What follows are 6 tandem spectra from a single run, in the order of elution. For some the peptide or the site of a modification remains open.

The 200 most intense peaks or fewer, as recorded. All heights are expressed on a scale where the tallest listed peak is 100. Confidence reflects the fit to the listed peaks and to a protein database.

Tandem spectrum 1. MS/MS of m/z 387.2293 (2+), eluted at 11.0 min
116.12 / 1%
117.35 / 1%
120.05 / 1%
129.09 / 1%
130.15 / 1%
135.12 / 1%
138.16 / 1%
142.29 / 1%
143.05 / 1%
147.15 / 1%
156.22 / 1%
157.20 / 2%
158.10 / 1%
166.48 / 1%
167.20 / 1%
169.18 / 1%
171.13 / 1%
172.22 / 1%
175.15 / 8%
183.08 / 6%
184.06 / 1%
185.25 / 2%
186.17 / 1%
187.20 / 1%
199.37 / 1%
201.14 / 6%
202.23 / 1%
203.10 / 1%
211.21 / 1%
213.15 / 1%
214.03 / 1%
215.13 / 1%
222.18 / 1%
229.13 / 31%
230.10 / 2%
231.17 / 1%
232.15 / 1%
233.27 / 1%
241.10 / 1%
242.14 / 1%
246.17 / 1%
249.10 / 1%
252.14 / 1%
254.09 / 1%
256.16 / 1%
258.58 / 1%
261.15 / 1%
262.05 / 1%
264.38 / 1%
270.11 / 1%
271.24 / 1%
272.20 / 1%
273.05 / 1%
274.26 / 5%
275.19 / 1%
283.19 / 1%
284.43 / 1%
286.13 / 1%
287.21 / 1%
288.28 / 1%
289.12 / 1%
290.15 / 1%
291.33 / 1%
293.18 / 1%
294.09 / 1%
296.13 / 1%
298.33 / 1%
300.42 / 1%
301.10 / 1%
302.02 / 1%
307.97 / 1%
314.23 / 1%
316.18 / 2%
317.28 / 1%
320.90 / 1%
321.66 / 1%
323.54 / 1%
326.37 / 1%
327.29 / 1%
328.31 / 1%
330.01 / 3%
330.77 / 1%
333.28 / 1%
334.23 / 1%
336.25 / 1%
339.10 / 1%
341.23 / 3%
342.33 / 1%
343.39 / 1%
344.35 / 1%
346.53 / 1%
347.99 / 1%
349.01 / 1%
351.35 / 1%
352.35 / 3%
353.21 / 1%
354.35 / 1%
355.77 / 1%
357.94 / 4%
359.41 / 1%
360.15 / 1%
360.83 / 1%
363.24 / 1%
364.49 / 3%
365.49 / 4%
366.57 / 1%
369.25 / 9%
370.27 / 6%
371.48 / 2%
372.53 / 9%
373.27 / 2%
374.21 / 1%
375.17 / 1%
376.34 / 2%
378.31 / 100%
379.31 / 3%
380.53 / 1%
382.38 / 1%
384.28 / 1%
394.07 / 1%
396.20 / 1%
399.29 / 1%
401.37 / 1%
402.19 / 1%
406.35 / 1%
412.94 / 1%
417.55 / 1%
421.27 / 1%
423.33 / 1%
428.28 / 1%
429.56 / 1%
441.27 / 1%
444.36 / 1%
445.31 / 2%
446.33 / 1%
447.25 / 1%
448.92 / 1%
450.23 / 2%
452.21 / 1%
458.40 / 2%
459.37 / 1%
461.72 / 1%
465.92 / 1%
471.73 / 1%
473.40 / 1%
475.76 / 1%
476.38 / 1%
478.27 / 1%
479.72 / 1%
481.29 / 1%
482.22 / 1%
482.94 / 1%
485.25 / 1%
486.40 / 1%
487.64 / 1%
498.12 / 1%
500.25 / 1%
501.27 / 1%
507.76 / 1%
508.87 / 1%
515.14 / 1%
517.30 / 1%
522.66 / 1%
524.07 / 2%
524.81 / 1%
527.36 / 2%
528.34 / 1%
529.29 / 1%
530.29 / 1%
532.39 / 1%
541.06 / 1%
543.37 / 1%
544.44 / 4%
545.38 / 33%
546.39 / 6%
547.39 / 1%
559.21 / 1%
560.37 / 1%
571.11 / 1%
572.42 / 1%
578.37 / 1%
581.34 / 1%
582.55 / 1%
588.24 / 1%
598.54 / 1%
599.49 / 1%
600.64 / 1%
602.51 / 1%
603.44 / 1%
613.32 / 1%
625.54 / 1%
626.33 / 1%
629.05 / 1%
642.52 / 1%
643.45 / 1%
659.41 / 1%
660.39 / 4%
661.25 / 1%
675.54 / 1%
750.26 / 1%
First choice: IDSALVR, fair
Fragment annotation:
mz,ion
175.15,y1
201.14,a2
229.13,b2
274.26,y2
369.25,b4-H2O or y3-H2O
378.31,p-H2O^2+
458.40,y4
459.37,y4 isotope
527.36,y5-H2O
528.34,y5-H2O isotope
545.38,y5
546.39,y5 isotope
660.39,y6
661.25,y6 isotope

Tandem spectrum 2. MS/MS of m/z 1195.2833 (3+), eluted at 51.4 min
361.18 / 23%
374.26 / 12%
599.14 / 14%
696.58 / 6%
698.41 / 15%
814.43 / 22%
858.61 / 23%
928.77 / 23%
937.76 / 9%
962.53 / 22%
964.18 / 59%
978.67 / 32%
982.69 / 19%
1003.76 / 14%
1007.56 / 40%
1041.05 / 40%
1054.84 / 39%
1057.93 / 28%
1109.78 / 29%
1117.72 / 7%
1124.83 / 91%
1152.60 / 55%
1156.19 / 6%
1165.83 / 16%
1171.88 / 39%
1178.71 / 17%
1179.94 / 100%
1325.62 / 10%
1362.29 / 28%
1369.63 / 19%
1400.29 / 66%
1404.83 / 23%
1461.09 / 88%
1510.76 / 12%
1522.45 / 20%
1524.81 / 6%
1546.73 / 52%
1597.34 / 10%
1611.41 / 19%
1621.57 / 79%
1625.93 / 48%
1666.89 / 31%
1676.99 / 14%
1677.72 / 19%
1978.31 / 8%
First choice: unidentified

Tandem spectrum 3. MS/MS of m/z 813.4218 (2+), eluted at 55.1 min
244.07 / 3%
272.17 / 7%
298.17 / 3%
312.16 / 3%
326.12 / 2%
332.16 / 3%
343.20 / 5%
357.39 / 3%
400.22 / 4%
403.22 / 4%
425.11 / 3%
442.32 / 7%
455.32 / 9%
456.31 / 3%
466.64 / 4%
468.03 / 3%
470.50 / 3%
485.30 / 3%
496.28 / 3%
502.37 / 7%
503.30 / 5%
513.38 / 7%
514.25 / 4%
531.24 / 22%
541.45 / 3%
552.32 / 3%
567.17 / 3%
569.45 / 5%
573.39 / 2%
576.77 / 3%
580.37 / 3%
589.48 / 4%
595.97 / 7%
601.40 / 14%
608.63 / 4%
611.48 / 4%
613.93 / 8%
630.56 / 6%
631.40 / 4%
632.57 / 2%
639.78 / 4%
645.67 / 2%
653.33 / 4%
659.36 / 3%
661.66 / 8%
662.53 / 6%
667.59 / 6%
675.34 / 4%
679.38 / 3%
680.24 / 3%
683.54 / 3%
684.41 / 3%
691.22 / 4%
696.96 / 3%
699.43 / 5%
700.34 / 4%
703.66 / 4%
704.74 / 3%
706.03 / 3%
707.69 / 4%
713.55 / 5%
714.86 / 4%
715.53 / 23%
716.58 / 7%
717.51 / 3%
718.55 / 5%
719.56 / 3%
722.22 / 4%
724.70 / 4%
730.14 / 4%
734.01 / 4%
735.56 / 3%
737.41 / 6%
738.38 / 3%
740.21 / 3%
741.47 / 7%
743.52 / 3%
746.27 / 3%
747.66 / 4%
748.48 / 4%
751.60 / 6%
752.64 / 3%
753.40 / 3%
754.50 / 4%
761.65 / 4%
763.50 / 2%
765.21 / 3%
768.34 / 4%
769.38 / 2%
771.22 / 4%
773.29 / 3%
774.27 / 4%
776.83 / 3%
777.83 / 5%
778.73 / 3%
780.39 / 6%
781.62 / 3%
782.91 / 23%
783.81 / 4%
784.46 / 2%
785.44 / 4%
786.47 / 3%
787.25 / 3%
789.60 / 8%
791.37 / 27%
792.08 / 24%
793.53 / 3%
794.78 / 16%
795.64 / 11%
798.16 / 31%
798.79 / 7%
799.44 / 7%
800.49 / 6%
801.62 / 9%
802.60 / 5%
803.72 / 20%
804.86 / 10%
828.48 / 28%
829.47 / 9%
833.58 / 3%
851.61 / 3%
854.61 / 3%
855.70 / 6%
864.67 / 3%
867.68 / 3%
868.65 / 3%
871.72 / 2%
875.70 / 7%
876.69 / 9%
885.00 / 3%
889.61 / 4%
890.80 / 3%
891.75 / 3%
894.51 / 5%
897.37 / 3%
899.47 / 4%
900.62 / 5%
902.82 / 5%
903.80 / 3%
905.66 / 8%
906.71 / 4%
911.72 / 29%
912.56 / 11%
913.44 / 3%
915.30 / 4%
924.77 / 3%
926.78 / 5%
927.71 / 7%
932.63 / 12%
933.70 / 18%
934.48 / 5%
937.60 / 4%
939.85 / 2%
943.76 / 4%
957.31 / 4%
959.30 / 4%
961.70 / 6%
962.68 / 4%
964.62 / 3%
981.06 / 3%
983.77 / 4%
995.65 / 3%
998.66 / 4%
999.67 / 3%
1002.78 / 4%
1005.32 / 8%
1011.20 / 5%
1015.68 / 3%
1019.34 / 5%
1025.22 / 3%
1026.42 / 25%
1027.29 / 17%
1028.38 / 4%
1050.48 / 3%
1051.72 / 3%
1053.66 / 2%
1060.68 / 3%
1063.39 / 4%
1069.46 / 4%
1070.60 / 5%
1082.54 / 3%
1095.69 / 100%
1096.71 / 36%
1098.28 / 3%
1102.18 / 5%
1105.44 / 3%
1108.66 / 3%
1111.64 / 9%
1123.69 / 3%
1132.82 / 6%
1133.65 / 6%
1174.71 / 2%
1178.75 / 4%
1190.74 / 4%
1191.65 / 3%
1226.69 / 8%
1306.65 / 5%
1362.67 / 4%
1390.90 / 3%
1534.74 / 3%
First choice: unidentified

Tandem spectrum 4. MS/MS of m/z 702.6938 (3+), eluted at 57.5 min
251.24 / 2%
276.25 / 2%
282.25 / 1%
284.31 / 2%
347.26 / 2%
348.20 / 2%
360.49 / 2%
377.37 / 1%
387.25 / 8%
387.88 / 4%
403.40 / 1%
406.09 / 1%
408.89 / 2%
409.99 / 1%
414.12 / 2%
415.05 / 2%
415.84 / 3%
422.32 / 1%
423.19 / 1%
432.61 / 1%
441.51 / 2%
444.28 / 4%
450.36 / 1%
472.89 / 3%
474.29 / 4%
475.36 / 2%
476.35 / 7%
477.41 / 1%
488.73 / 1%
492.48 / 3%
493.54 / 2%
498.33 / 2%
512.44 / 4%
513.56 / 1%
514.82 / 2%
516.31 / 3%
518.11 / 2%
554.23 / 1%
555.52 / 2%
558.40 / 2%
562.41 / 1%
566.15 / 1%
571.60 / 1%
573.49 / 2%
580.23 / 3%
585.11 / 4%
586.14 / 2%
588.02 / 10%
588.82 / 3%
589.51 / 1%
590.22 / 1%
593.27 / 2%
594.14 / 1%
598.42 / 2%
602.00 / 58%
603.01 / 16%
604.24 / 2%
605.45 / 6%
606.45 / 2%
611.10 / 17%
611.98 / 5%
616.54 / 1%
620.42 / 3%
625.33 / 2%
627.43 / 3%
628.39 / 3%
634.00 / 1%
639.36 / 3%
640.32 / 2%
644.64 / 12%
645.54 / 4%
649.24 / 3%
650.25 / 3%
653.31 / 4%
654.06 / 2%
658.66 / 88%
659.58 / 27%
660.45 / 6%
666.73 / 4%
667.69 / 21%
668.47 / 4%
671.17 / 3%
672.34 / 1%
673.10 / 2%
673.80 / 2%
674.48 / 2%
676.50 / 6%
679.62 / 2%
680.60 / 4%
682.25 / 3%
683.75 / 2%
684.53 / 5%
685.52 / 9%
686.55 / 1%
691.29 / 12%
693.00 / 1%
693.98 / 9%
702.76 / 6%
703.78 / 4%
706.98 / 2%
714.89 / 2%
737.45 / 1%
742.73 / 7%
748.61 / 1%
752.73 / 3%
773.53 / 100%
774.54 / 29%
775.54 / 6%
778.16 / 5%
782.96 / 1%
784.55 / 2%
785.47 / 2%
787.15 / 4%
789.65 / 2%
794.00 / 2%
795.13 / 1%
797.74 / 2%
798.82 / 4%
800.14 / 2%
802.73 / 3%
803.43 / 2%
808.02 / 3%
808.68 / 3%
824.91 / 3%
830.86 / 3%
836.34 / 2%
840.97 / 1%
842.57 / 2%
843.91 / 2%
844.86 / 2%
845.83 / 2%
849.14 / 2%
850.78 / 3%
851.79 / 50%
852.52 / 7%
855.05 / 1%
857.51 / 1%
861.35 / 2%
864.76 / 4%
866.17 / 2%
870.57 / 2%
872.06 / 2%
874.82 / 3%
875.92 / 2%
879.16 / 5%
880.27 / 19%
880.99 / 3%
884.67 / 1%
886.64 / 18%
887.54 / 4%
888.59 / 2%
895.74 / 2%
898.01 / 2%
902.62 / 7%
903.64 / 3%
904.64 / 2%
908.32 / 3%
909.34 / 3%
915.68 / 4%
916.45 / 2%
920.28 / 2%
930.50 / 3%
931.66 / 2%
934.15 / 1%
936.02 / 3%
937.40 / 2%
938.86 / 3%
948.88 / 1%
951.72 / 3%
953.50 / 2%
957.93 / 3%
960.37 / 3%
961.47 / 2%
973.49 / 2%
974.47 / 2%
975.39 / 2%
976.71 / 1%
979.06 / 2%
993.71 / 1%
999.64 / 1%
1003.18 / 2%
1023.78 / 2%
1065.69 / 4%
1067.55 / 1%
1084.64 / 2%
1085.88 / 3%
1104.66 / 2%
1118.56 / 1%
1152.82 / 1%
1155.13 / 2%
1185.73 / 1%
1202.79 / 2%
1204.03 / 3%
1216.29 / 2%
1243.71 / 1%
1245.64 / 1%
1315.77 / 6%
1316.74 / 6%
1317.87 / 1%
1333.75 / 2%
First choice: EFKPTWMYHLPAIMSVR, firm
Matched intensity: 33% | Backbone bonds with an ion: 6 of 16 | Stretches of unproven order: E1-K3, P4-H9, M14-R17
Fragment annotation:
mz,ion
602.00,b9-H2O^2+
605.45,y5
606.45,y5 isotope
611.10,b9^2+
667.69,b10^2+
676.50,y6
773.53,y7
774.54,y7 isotope
808.02,b13^2+
851.79,y14^2+
886.64,y8
887.54,y8 isotope

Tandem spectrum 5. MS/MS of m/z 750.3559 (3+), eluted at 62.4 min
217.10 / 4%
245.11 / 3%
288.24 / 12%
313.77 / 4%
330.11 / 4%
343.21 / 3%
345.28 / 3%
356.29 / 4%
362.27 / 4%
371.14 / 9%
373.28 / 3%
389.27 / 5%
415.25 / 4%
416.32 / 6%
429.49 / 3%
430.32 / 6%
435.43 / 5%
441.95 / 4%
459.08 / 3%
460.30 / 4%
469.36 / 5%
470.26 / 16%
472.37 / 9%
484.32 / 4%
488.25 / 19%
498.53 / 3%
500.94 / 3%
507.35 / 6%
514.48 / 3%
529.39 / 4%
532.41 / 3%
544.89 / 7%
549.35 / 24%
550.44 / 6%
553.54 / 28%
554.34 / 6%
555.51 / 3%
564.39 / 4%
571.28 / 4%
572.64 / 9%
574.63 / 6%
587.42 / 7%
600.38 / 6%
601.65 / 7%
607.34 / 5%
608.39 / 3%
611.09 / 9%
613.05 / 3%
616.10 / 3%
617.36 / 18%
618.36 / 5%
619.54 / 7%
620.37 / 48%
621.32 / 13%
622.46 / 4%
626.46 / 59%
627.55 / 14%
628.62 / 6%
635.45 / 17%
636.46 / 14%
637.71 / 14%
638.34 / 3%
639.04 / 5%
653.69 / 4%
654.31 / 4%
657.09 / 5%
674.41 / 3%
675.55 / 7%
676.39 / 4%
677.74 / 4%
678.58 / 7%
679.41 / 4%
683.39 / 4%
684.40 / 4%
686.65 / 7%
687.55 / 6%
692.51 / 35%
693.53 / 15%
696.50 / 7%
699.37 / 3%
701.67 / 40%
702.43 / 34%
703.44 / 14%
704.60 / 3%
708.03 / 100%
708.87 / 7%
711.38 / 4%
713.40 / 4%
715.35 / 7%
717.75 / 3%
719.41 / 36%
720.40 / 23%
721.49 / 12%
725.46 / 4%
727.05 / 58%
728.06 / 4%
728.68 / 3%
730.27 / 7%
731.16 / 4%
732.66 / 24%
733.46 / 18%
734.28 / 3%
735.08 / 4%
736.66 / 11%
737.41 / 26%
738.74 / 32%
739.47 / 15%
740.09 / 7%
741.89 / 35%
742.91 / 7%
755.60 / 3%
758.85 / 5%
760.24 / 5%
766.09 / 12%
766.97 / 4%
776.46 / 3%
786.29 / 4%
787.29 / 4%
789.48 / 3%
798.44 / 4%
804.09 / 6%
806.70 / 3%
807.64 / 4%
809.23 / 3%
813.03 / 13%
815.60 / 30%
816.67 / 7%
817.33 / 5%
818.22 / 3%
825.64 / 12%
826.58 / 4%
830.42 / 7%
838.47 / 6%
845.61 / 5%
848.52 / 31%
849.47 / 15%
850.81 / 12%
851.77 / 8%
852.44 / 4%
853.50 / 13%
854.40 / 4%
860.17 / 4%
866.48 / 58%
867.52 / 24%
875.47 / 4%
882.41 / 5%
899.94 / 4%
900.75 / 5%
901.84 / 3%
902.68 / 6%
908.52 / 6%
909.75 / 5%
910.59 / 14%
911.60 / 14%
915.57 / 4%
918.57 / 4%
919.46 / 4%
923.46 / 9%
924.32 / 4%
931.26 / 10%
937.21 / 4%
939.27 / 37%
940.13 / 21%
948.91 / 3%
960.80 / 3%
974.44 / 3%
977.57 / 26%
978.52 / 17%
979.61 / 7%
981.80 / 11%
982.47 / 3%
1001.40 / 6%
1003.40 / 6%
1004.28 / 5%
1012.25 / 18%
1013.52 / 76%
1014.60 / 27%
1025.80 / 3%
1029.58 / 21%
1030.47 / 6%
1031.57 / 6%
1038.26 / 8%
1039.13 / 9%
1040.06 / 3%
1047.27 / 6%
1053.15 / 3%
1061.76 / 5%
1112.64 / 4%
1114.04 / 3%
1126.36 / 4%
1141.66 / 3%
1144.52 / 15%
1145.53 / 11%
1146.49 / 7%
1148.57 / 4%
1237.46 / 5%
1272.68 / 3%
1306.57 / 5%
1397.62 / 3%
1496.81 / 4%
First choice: no reliable match

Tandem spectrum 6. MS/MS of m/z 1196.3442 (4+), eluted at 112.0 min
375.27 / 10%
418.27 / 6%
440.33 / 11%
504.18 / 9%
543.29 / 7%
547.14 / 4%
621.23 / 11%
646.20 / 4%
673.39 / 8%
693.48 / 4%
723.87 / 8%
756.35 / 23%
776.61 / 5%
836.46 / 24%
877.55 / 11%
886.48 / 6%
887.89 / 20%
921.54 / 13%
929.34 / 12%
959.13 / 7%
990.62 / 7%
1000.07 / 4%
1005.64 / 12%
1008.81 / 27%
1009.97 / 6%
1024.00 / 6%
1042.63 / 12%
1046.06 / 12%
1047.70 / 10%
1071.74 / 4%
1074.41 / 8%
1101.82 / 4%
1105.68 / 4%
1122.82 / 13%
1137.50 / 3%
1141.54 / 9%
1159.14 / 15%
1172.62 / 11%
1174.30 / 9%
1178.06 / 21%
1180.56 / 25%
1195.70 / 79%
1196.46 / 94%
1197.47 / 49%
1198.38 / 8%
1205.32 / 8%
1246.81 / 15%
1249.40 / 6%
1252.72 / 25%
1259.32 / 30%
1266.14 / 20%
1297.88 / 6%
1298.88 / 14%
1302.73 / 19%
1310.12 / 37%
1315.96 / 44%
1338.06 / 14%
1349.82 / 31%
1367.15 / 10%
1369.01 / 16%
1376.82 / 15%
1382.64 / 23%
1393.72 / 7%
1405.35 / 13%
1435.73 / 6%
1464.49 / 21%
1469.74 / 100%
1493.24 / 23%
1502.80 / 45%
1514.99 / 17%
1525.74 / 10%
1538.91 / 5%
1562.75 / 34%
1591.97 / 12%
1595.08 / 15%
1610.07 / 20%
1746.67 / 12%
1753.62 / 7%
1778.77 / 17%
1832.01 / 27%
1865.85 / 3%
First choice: no confident match

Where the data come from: Source organism: Trypanosoma brucei brucei TREU927. Recorded for this sample: strain: TREU927; material: affinity-purified mitoribosomal small subunit assembly intermediate. Enzyme used for proteolysis: trypsin. Measured on LTQ Orbitrap Elite. Fragment m/z values are accurate only to about 0.5.